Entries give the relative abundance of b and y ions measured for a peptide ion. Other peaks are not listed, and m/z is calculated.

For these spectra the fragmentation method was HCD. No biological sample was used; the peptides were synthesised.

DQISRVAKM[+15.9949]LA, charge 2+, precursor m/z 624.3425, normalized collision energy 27
203.139 / 110 [y2]
244.093 / 599 [b2]
350.174 / 330 [y3]
357.177 / 110 [b3]
444.209 / 20 [b4]
446.258 / 40 [y8++]
449.759 / 60 [b8++]
478.269 / 180 [y4]
502.800 / 110 [y9++]
523.277 / 599 [b9++]
549.307 / 80 [y5]
566.829 / 400 [y10++]
579.819 / 779 [b10++]
600.310 / 60 [b5]
648.375 / 20 [y6]
699.378 / 140 [b6]
770.416 / 430 [b7]
804.476 / 30 [y7]
891.508 / 200 [y8]
898.510 / 999 [b8]
1004.592 / 140 [y9]
1045.546 / 50 [b9]

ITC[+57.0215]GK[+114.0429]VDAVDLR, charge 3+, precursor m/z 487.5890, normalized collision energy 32
175.119 / 140 [y1]
215.139 / 240 [b2]
251.653 / 20 [y4++]
288.203 / 999 [y2]
337.668 / 10 [b5++]
403.230 / 350 [y3]
432.191 / 10 [b4]
502.298 / 240 [y4]
515.288 / 50 [y8++]
543.799 / 40 [y9++]
573.336 / 450 [y5]
587.282 / 10 [b10++]
623.814 / 120 [y10++]
674.329 / 140 [b5]
688.362 / 819 [y6]
773.397 / 10 [b6]
787.431 / 480 [y7]
1029.569 / 60 [y8]
1086.590 / 160 [y9]

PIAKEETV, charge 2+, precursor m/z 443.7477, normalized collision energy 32
118.086 / 310 [y1]
211.144 / 350 [b2]
219.134 / 410 [y2]
282.181 / 110 [b3]
334.684 / 50 [b6++]
385.208 / 110 [b7++]
410.276 / 70 [b4]
477.219 / 40 [y4]
539.319 / 100 [b5]
605.314 / 220 [y5]
668.361 / 120 [b6]
676.351 / 999 [y6]
769.409 / 120 [b7]
789.435 / 619 [y7]

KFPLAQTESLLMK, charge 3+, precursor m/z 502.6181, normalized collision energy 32
147.113 / 839 [y1]
276.171 / 180 [b2]
278.153 / 599 [y2]
279.176 / 60 [b5++]
343.205 / 60 [b6++]
373.223 / 140 [b3]
391.237 / 460 [y3]
486.307 / 799 [b4]
504.321 / 220 [y4]
557.345 / 539 [b5]
591.353 / 899 [y5]
680.371 / 140 [b12++]
685.403 / 200 [b6]
720.396 / 579 [y6]
821.444 / 999 [y7]
1002.525 / 180 [b9]

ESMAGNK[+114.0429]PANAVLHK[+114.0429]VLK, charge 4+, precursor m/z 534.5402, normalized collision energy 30
147.113 / 100 [y1]
217.082 / 40 [b2]
260.197 / 60 [y2]
348.122 / 10 [b3]
359.265 / 20 [y3]
369.735 / 30 [y5++]
426.277 / 30 [y6++]
435.266 / 150 [y11+++]
475.811 / 30 [y7++]
511.329 / 30 [y8++]
515.979 / 50 [y12+++]
553.993 / 30 [y13+++]
568.351 / 120 [y9++]
573.000 / 80 [y14+++]
596.680 / 110 [y15+++]
601.403 / 60 [y4]
603.870 / 150 [y10++]
640.360 / 40 [y16+++]
652.396 / 999 [y11++]
669.370 / 20 [y17+++]
738.462 / 120 [y5]
773.465 / 30 [y12++]
851.546 / 140 [y6]
858.997 / 30 [y14++]
894.516 / 20 [y15++]
950.615 / 50 [y7]
1021.652 / 20 [y8]
1135.695 / 20 [y9]
1206.732 / 10 [y10]
1303.784 / 20 [y11]

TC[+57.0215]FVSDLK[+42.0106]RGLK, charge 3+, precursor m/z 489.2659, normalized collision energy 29
147.113 / 60 [y1]
262.086 / 190 [b2]
317.218 / 10 [y3]
378.758 / 80 [y6++]
409.154 / 20 [b3]
436.272 / 20 [y7++]
473.319 / 10 [y4]
479.788 / 260 [y8++]
529.322 / 310 [y9++]
602.856 / 999 [y10++]
643.425 / 40 [y5]
682.871 / 270 [y11++]
756.509 / 50 [y6]
871.536 / 30 [y7]
958.568 / 180 [y8]
1057.636 / 20 [y9]

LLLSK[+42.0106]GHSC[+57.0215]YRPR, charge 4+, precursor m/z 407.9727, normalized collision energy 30
175.119 / 100 [y1]
227.175 / 130 [b2]
344.831 / 10 [y8+++]
401.533 / 140 [y9+++]
419.703 / 80 [y6++]
428.273 / 10 [y3]
430.544 / 230 [y10+++]
468.238 / 160 [y11+++]
488.233 / 120 [y7++]
505.933 / 30 [y12+++]
516.743 / 649 [y8++]
601.796 / 310 [y9++]
645.312 / 999 [y10++]
701.854 / 100 [y11++]